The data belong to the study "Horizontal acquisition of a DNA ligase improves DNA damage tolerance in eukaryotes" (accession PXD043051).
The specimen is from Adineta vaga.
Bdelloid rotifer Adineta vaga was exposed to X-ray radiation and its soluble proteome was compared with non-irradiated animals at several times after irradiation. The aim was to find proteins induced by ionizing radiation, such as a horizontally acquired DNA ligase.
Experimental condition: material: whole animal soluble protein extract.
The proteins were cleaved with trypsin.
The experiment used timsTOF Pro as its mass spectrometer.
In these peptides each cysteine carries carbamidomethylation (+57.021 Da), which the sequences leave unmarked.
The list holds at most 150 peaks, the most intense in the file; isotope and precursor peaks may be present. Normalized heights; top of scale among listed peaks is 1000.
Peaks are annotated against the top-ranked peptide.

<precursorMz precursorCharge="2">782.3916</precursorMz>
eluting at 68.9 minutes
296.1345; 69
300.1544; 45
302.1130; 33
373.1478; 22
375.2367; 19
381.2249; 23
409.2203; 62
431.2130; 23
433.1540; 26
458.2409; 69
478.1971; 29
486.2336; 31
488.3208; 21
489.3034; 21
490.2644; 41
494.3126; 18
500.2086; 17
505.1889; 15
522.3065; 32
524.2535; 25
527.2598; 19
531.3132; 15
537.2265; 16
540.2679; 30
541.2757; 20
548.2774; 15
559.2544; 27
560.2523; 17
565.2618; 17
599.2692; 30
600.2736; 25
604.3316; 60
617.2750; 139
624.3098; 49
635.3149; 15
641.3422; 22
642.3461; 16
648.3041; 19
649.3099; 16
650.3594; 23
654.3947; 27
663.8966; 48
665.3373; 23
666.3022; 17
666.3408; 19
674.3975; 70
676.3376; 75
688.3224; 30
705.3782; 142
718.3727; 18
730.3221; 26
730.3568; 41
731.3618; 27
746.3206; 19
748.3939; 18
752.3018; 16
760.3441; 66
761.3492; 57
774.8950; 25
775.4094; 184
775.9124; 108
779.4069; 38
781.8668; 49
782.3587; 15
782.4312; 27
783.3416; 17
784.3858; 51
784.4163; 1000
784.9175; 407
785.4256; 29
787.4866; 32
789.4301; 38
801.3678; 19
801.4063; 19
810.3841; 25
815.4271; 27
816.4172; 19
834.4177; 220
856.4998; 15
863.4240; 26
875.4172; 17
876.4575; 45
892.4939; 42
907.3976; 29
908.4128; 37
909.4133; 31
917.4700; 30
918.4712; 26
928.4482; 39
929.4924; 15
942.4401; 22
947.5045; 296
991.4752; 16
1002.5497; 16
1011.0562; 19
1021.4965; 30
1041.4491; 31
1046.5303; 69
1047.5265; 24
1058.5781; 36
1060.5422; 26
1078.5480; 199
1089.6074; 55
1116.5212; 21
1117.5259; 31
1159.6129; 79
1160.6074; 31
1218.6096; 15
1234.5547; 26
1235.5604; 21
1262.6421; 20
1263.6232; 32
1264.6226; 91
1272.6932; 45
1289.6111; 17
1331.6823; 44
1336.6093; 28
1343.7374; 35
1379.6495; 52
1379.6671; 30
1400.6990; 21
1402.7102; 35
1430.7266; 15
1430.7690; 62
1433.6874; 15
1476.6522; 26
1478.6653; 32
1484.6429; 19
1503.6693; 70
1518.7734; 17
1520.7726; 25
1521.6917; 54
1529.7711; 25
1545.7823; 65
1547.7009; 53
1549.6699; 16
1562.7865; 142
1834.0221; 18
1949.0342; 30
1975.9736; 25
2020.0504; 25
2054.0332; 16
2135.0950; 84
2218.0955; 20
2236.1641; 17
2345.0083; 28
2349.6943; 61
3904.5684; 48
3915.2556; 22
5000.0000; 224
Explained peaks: 300.15: b3, 373.15: int. ADW, 431.21: int. WML, 433.15: int. DWM, 458.24: a4, 486.23: b4, 489.30: y5, 560.25: int. WMLE, 599.27: b5-18, 604.33: y6, 617.28: b5, 705.38: y7, 730.36: b6, 731.36: b6 iso1, 816.42: y8-18, 834.42: y8, 929.49: y9-18, 942.44: b8-18, 947.50: y9, 1060.54: y10-18, 1078.55: y10, 1264.62: y11, 1379.65: y12
Putative IDs:
  IADWMLETDGTALK [secure, 99%]
Bonds covered: 8 of 13
Order taken from the database: I1-A2, G10-K14